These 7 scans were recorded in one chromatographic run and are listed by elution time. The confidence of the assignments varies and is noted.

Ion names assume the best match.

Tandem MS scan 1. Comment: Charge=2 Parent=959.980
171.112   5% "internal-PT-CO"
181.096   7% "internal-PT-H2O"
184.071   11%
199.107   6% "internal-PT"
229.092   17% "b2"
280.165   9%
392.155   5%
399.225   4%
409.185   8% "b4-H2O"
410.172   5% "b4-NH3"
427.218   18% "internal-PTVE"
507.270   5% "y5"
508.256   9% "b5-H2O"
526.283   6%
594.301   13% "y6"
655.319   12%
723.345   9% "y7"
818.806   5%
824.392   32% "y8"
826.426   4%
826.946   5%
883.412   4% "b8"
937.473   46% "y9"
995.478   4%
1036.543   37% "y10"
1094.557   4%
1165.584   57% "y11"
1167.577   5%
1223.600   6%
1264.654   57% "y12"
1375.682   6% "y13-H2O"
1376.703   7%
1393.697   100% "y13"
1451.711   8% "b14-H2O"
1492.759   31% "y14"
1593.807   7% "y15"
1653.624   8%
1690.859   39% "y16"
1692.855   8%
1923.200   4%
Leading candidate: [+57.0215]-GNPTVEVEVLTESGAFGR, favoured

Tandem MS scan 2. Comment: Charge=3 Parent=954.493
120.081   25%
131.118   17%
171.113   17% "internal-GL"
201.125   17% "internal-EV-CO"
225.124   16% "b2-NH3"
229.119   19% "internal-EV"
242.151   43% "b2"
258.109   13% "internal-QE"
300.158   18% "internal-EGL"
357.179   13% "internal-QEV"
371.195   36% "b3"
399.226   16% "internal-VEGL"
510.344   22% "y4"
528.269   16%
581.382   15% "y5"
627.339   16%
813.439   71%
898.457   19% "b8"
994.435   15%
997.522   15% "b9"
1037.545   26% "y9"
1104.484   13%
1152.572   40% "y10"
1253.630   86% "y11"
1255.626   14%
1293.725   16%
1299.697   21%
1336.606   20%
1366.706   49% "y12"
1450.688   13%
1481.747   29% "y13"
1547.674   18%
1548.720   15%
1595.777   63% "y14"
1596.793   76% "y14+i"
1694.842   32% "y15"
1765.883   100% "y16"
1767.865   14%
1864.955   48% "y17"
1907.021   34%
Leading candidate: IQEVEGLEVVAVNDLTDD[-18.0106]DMLAHLLK, uncertain; IQEVEGLEVVAVNDLTDDD[-18.0106]MLAHLLK, uncertain
The peaks do not settle the modification site.

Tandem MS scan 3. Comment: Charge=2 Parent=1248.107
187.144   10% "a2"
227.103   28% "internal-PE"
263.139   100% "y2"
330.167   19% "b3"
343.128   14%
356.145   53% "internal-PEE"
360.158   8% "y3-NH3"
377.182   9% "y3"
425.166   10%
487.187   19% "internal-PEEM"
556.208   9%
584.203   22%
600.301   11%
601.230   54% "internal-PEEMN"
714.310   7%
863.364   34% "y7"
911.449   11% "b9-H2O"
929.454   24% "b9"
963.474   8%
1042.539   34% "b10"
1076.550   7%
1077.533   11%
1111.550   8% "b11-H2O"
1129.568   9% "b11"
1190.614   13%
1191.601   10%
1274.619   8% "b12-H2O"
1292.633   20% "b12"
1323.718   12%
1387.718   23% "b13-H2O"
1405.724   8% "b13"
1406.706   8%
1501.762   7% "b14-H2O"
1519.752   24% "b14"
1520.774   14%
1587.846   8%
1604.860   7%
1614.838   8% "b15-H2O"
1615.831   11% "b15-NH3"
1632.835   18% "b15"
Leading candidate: TLDIGGDKELSYLNLPEEMNPF, probable
Mods: none
Explained intensity: 76%
Backbone bonds with an ion: 10 of 21
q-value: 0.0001
Specificity: one end was not made by the enzyme
Residues the ladder does not order: T1-D3, I4-E9, P16-M19, P21-F22

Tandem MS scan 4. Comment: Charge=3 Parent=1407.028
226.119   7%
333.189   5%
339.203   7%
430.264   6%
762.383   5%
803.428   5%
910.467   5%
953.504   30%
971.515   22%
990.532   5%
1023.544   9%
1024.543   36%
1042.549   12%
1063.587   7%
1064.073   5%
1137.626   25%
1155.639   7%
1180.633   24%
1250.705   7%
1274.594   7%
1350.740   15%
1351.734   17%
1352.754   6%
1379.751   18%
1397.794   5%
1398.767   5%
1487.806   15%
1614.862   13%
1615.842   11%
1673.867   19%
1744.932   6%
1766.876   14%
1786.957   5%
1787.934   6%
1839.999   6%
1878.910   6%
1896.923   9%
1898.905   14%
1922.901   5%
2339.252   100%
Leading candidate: no confident match

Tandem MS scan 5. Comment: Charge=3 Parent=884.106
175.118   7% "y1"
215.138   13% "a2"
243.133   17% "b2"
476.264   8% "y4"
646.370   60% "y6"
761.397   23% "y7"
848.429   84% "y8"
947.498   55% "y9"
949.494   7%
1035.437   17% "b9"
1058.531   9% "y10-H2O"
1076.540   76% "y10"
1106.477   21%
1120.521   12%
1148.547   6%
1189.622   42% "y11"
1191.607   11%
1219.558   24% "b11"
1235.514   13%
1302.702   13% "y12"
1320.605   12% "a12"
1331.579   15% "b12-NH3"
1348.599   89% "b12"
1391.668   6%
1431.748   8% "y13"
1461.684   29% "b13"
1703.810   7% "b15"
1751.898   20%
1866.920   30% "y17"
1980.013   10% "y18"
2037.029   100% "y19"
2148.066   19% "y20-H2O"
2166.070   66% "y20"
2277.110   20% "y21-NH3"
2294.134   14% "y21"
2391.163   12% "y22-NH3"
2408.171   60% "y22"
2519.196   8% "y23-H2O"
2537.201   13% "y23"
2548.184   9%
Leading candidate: IENQEGIDNIAEILEVSDGLMVAR with a sodium ion in place of a proton (+21.982 Da); the site is not settled, probable
From protein: Pyruvate kinase (pyk, Q99TG5)
Protein's organism: Staphylococcus aureus

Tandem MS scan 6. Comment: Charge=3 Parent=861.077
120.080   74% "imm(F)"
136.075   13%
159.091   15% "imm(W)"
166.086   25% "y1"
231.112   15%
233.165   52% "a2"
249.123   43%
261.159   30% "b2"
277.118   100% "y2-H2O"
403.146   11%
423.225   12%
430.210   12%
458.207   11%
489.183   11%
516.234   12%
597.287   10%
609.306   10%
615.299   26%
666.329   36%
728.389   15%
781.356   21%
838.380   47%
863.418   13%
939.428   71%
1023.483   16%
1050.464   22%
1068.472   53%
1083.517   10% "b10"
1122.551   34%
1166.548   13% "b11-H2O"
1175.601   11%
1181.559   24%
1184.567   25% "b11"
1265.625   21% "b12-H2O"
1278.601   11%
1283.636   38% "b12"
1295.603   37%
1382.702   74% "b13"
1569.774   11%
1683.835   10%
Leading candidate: LFADELEGAHTVVWNGPM[+15.9949]GVFEF, favoured; LFADELEGAHTVVW[+15.9949]NGPMGVFEF, outside chance
The peaks do not settle the modification site.

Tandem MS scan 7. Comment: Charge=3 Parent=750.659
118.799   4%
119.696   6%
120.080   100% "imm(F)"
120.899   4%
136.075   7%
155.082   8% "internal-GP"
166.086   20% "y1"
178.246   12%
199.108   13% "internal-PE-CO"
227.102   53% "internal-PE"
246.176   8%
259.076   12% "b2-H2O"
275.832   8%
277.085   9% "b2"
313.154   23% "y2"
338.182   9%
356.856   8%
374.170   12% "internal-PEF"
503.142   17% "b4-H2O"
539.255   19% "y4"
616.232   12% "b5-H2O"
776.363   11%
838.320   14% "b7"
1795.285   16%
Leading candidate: EM[+15.9949]EDLGFTDFNLGPEPEFF, probable
Mods: oxidation on M2
Explained intensity: 77%
Backbone bonds with an ion: 5 of 18
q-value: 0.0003
Specificity: one end was not made by the enzyme
Residues the ladder does not order: E1-M2, E3-F7, T8-E15, P16-E17

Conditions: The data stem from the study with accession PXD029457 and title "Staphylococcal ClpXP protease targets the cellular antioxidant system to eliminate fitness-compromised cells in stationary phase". The specimen is from Staphylococcus aureus. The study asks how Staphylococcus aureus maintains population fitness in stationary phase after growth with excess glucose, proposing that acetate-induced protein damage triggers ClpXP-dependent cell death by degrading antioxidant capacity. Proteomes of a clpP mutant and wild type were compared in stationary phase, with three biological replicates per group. The proteins had been digested by trypsin. Acquired on Orbitrap Fusion Lumos.